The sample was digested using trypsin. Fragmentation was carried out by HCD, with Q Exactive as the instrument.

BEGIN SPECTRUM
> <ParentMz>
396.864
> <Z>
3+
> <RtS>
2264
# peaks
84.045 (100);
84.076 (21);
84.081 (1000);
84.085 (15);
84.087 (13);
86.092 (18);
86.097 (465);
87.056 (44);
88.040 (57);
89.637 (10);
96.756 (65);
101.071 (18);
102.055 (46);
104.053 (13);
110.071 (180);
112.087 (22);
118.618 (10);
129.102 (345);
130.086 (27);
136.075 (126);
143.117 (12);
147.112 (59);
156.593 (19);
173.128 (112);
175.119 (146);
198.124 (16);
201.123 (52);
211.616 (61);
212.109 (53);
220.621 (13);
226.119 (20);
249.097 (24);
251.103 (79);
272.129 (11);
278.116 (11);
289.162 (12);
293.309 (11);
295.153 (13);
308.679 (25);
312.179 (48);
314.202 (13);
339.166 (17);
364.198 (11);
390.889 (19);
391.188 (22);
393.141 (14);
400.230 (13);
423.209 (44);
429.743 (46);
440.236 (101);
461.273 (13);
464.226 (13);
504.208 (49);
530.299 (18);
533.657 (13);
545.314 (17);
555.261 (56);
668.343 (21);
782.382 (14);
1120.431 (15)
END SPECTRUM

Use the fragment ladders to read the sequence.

The uncharged mass of the precursor at m/z 396.864 (3+) is 1187.570 Da.

y-ion ladder, read starting at the C-terminus, from H2O plus a proton (19.018):
y1 175.119: +156.101 = R
y2 312.179: +137.060 = H
y3 440.236: +128.057 = Q
y4 555.261: +115.025 = D
y5 668.343: +113.082 = L/I
y6 782.382: +114.039 = N
MH+ exceeds the last y ion by 406.20, corresponding to an unassigned stretch

These singly charged ions give only part of the sequence: <406.20>NLDQHR. L stands for leucine or isoleucine, which have the same mass.

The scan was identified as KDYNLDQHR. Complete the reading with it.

406.20: KDY, 406.185 by calculation
Its calculated mass is 1187.568 Da, and the precursor gives 1187.570.

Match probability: 99%
Peak assignments: 175.119: y1 | 312.179: y2 | 156.593: y2++ | 440.236: y3 | 220.621: y3++ | 555.261: y4 | 668.343: y5 | 782.382: y6 | 295.153: y2-NH3 | 423.209: y3-NH3 | 212.109: y3-NH3++ | 464.226: y7-H2O++ | 226.119: b2-H2O | 504.208: b4-NH3 | 391.188: p-NH3+++ | 393.141: DYN internal | 84.045: imm. Q-NH3 | 84.081: imm. K-NH3 | 86.097: imm. L/I | 87.056: imm. N | 88.040: imm. D | 101.071: imm. Q | 110.071: imm. H | 112.087: imm. R-NH3 | 136.075: imm. Y